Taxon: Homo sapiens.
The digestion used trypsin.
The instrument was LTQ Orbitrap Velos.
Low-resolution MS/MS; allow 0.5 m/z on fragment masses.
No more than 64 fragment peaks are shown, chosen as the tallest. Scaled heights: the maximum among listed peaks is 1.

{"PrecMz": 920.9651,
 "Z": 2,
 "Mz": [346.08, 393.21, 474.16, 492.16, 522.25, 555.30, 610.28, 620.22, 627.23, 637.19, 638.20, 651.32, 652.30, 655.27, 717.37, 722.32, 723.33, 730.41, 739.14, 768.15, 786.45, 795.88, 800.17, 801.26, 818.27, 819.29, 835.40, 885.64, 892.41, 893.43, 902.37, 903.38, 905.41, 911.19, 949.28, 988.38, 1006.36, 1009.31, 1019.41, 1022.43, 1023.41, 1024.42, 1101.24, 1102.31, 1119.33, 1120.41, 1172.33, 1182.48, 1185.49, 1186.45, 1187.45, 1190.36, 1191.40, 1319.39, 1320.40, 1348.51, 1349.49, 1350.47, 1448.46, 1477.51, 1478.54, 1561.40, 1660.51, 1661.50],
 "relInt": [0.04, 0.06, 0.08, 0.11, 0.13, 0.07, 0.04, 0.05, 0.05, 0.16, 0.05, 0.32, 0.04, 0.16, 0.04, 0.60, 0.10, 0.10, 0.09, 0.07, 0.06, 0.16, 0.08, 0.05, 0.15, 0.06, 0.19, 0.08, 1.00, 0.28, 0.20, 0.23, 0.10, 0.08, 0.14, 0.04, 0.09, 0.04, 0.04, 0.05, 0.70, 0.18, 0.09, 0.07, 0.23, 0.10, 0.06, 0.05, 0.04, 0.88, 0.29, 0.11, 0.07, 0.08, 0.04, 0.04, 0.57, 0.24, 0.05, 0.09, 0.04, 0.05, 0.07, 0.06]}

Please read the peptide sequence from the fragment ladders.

The precursor ion at m/z 920.9651 carries charge 2+, so its neutral mass is 1839.916 Da.

Here is the y series, read from the C-terminus and starting from water plus a proton (19.018):
y ion 393.21: +374.19 = a stretch that the mass alone does not identify
y ion 522.25: +129.04 = E
y ion 651.32: +129.07 = E
y ion 722.32: +71.00 = A
y ion 835.40: +113.08 = L/I
y ion 892.41: +57.01 = G
y ion 1023.41: +131.00 = M
y ion 1186.45: +163.04 = Y
y ion 1349.49: +163.04 = Y
y ion 1477.51: +128.02 = K/Q
Spacing between the final y ion and MH+: 363.41 = a stretch that the mass alone does not identify

b ladder, starting at 1.007 for a proton, read from the N-terminus:
b ion 492.16: +491.15 = a stretch that the mass alone does not identify
b ion 655.27: +163.11 = Y
b ion 818.27: +163.00 = Y
b ion 949.28: +131.01 = M
b ion 1006.36: +57.08 = G
b ion 1119.33: +112.97 = L/I
b ion 1190.36: +71.03 = A
b ion 1319.39: +129.03 = E
b ion 1448.46: +129.07 = E
From the final b ion to the full peptide (MH+, water subtracted): 374.45 = a stretch that the mass alone does not identify

These steps get as far as [363.41](K/Q)YYMGLAEE[374.19], leaving the gaps open. L is written for L/I.

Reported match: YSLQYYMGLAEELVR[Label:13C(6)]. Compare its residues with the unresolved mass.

363.41 Da is YSL, whose residues add up to 363.179.
374.19 Da is LVR[Label:13C(6)], whose residues add up to 374.274.
The whole peptide comes to 1839.917 Da, against 1839.916 measured.

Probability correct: 0.99
Annotated peaks: 346.08 [b3-H2O+], 393.21 [y3+], 474.16 [b4-H2O+], 492.16 [b4+], 522.25 [y4+], 627.23 [a5+], 637.19 [b5-H2O+], 651.32 [y5+], 652.30 [y5+ 13C], 655.27 [b5+], 722.32 [y6+], 723.33 [y6+ 13C], 730.41 [y12-H2O++], 739.14 [y12++], 795.88 [y13++], 800.17 [b6-H2O+], 818.27 [b6+], 819.29 [b6+ 13C], 835.40 [y7+], 892.41 [y8+], 893.43 [y8+ 13C], 949.28 [b7+], 988.38 [b8-H2O+], 1006.36 [b8+], 1023.41 [y9+], 1024.42 [y9+ 13C], 1119.33 [b9+], 1120.41 [b9+ 13C], 1172.33 [b10-H2O+], 1186.45 [y10+], 1187.45 [y10+ 13C], 1190.36 [b10+], 1191.40 [b10+ 13C], 1319.39 [b11+], 1320.40 [b11+ 13C], 1349.49 [y11+], 1350.47 [y11+ 13C], 1448.46 [b12+], 1477.51 [y12+], 1478.54 [y12+ 13C]